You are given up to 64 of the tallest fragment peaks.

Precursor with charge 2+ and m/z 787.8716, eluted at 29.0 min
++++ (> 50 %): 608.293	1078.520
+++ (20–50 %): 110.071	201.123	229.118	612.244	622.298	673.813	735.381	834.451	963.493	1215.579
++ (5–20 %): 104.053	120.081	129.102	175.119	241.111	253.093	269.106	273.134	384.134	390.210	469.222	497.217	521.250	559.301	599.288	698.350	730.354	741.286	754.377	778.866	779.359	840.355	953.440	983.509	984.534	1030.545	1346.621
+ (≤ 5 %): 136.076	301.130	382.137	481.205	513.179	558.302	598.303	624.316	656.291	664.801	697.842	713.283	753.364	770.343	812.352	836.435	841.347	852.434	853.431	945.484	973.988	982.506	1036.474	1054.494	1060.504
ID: DIMHDEVLTMSQR 98%
Monoisotopic mass: 1573.7229 Da; Precursor mass error: +3.7 ppm; Share of listed intensity explained: 85%; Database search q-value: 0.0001; Source protein: Ferredoxin (Amuc_1611, B2ULY7); Residues: 180-192; Order not shown by the fragments: S11-Q12
Matched peaks:
175.119,y1 +R
390.210,y3 +SQ
521.250,y4 +M
622.298,y5 +T
735.381,y6 +L
834.451,y7 +V
963.493,y8 +E
1078.520,y9 +D
1215.579,y10 +H
608.293,y10^2
1346.621,y11 +M
673.813,y11^2
730.354,y12^2 +I
229.118,b2 +DI
497.217,b4 +MH
612.244,b5 +D
741.286,b6 +E
840.355,b7 +V
953.440,b8 +L
1054.494,b9 +T
945.484,y8-18
1060.504,y9-18
599.288,y10-18^2
1036.474,b9-18
201.123,a2
469.222,a4
778.866,p-18^2
779.359,p-17^2
241.111,int. MH-28
253.093,int. HD
269.106,int. MH
382.137,int. HDE
384.134,int. MHD
481.205,int. HDEV
513.179,int. MHDE
104.053,immonium M
110.071,immonium H

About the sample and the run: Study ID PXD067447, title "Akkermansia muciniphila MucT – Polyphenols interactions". Organism(s): Akkermansia muciniphila ATCC BAA-835. Experimental condition: strain: MucT (ATCC BAA-835); material: cells; medium: basal medium; treatment: vehicle control; time: 21 h. The digesting enzyme was trypsin. Measured on Orbitrap Exploris 480 (HCD).